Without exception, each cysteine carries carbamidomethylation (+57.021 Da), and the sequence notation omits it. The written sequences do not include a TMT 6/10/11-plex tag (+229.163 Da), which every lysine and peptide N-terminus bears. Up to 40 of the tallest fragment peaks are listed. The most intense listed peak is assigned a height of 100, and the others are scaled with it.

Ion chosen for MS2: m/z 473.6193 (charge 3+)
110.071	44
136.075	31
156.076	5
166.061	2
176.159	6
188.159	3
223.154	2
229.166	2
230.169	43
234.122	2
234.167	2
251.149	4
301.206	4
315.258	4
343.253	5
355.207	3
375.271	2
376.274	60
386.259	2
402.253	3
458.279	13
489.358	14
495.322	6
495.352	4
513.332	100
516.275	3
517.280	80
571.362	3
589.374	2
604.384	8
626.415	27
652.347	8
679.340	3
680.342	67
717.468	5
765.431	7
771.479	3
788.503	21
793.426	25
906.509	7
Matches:
#1 ATDYILHK: 0.99
Modified residues: only the fixed ones; Formula: C60[13C]8H109N13[15N]2O17; Error: +1.8 ppm; Intensity explained: 81%; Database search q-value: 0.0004; Species: Nematostella vectensis; Observed mass: 1417.836 Da
Ions assigned:
* 376.274 = y1
* 513.332 = y2
* 626.415 = y3
* 301.206 = b1
* 402.253 = b2
* 517.280 = b3
* 680.342 = b4
* 793.426 = b5
* 906.509 = b6
* 495.322 = y2-H2O
* 652.347 = a4
* 765.431 = a5
* 223.154 = int(LH-CO)
* 251.149 = int(LH)
* 110.071 = imm. H
* 136.075 = imm. Y
* 230.169 = whole tag

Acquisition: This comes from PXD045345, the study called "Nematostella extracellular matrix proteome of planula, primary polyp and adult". The sample derives from Nematostella vectensis. The sample: material: decellularized mesoglea (extracellular matrix). Peptides were generated by digestion with trypsin. MS/MS acquired on Q Exactive.